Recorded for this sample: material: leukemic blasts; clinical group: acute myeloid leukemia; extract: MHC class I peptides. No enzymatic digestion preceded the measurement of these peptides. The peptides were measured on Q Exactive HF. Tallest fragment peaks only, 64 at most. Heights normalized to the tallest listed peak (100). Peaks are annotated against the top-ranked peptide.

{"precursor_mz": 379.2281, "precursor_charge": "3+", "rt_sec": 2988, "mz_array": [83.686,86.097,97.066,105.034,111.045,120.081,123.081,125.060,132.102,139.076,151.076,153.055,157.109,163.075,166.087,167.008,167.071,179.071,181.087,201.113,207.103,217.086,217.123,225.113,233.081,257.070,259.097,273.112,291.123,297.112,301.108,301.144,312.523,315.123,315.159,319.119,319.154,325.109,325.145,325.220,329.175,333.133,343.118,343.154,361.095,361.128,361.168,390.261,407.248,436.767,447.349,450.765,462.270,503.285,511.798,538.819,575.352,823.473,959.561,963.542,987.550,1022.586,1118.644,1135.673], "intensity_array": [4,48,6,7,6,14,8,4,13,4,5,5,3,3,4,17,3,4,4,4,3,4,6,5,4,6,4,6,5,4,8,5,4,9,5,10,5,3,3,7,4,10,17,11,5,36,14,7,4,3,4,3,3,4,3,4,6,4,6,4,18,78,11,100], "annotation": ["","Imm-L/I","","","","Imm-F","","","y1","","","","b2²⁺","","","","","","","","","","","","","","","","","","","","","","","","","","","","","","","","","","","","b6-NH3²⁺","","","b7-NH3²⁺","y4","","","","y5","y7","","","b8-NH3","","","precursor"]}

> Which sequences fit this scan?
RRFTLRSSL [0.98]